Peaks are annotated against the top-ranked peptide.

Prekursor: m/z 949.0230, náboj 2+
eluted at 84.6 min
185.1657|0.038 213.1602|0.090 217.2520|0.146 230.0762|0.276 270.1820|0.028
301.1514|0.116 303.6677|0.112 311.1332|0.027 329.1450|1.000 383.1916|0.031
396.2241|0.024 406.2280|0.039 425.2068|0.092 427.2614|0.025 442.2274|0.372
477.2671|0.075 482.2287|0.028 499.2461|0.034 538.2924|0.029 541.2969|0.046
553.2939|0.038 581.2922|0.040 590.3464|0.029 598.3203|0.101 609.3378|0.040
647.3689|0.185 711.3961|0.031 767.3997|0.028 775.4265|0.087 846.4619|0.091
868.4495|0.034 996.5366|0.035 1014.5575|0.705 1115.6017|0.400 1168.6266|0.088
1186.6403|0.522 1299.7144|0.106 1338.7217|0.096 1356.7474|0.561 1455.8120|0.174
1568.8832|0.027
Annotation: 406.2280 -> y4; 477.2671 -> y5 +A; 590.3464 -> y6 +L; 647.3689 -> y7 +G; 775.4265 -> y8 +Q; 846.4619 -> y9 +A; 1014.5575 -> y11 +PA; 1115.6017 -> y12 +T; 1186.6403 -> y13 +A; 1299.7144 -> y14 +I; 1356.7474 -> y15 +G; 1455.8120 -> y16 +V; 1568.8832 -> y17 +L; 230.0762 -> b2 +ND; 329.1450 -> b3 +V; 442.2274 -> b4 +L; 541.2969 -> b5 +V; 598.3203 -> b6 +G; 711.3961 -> b7 +I; 996.5366 -> y11-H2O; 1168.6266 -> y13-H2O; 1338.7217 -> y15-H2O; 311.1332 -> b3-H2O; 425.2068 -> b4-NH3; 581.2922 -> b6-NH3; 301.1514 -> a3; 185.1657 -> internal VL-CO; 213.1602 -> internal VL; 270.1820 -> internal LVG; 538.2924 -> internal PAAQGL
Likeliest peptide: NDVLVGIATPAAQGLASATK
Reliability: confident, 99%
Runners-up: none found
Mass error: -0.1 ppm | Matched intensity: 91% | Bond coverage: 14 of 19 | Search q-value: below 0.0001 | Protein's organism: Streptococcus mutans | Measured neutral mass: 1896.031 Da | Residues whose order the peaks leave open: N1-D2, P10-A11, S17-K20

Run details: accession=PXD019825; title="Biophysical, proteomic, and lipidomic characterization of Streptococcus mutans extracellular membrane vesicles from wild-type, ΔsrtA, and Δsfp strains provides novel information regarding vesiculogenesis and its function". Taxonomy: Streptococcus mutans serotype C. Experimental condition: material: cytoplasmic membrane; medium: Terleckyj defined medium; genotype: wild type. Proteins were digested with trypsin. The instrument was Q Exactive HF.